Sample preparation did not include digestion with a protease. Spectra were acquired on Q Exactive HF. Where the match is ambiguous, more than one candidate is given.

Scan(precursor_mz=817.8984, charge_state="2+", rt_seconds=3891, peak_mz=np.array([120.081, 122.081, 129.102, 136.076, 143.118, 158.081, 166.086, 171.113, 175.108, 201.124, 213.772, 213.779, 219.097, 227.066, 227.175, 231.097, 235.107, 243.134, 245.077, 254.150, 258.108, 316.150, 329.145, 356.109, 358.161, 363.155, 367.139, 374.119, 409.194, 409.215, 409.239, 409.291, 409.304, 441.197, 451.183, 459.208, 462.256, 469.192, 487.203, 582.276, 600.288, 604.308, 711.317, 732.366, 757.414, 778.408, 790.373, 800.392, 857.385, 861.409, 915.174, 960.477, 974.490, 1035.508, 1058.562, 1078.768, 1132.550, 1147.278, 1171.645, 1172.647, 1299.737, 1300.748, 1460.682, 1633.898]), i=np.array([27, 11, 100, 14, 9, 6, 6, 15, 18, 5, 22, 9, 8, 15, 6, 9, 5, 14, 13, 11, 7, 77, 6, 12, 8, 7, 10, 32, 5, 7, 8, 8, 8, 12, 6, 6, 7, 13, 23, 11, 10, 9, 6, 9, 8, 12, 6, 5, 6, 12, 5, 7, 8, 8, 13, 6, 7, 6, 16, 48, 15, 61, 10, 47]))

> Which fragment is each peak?
  175.108 y2
  778.408 y7
  1035.508 y9
  245.077 b2
  374.119 b3
  487.203 b4
  600.288 b5
  857.385 b7
  1132.550 b9
  1460.682 b12
  227.066 b2-H2O
  356.109 b3-H2O
  469.192 b4-H2O
  582.276 b5-H2O
  711.317 b6-H2O
  459.208 a4
  329.145 int QEA
  358.161 int DEL
  120.081 immonium F

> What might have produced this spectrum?
1) EDELLEQKFQEAVG [confident]

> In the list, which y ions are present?
y2, y7 and y9.